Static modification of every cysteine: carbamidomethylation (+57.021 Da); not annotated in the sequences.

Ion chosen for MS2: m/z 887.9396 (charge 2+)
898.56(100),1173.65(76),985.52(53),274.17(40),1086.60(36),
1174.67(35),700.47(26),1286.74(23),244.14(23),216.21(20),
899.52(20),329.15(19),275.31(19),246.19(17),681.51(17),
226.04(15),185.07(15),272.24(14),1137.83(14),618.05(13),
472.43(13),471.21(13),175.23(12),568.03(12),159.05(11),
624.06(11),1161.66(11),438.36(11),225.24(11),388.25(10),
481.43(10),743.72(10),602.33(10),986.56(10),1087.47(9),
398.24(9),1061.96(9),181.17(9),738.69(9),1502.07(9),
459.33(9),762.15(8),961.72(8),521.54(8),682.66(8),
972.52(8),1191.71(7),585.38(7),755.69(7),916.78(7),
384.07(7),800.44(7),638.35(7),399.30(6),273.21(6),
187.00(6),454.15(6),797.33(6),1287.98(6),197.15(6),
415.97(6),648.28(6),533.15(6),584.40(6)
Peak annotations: y(1) 175.23, y(4) 388.25, y(5) 459.33, y(8) 700.47, y(10) 898.56, y(11) 985.52, y(12) 1086.60, y(13) 1173.65, y(14) 1286.74, b(2) 274.17, b(5) 602.33, b(4)-18 471.21, b(5)-18 584.40, y(2) or a(2) 246.19, immonium W 159.05, y(10) isotope 899.52, y(11) isotope 986.56, y(12) isotope 1087.47, y(13) isotope 1174.67
Candidates:
#1 SWSQLSTSPTPGSAAAAR: very high
Modifications: none
Formula: C75H119N23O27
Theoretical neutral mass: 1773.8646 Da
From protein: Serine/threonine-protein kinase tousled-like 1 (TLK1, Q9UKI8)
Order not shown by the fragments: S1-W2, S3-Q4, P9-T10, P11-S13

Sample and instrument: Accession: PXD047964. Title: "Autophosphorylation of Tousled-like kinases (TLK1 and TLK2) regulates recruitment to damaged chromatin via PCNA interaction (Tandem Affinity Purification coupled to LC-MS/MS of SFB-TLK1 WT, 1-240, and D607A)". The biological source of the sample is Homo sapiens. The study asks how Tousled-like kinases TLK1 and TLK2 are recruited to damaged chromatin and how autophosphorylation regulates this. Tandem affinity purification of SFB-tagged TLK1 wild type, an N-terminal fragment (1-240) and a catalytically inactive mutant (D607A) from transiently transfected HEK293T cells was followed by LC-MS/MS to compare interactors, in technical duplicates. Recorded for this sample: strain: HEK293T; material: cells; treatment: tandem affinity purification with SFB-TLK1 bait; extract: streptavidin and S-protein affinity purified complexes. Digestion protease: trypsin. The peptides were measured on Orbitrap Fusion Lumos. Expect fragment mass errors of up to 0.5 m/z.